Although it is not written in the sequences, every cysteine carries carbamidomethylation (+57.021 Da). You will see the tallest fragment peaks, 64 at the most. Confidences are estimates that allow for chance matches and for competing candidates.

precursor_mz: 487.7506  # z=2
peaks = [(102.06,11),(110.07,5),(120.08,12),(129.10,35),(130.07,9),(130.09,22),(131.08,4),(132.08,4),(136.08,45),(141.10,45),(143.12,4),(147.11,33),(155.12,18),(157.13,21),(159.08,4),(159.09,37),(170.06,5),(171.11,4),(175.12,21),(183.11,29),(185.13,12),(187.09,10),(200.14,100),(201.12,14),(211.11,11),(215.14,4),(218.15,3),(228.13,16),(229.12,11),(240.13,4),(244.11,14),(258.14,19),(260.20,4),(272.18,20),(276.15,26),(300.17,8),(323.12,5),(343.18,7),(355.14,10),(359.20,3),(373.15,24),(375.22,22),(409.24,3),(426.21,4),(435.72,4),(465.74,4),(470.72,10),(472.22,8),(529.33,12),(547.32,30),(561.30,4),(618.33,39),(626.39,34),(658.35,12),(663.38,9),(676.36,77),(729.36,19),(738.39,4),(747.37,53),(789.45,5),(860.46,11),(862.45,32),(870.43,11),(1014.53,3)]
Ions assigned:
  102.06 immonium E
  129.10 y1-H2O
  130.09 y1-NH3
  147.11 y1
  159.09 immonium W
  200.14 a2
  211.11 b2-NH3
  228.13 b2
  258.14 y2-H2O
  276.15 y2
  343.18 internal GWV
  355.14 internal EGW-H2O
  373.15 internal EGW
  375.22 y3
  472.22 internal EGWV
  561.30 y4
  618.33 y5
  729.36 y6-H2O
  747.37 y6
  860.46 y7
Top candidate: NLEGWVEK
ID confidence: confident
PTMs: none; Formula: C44H67N11O14; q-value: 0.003; Neutral mass: 973.487 Da; Residues the ladder does not order: none

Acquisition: Digestion of the proteins employed trypsin. Measured on Q Exactive.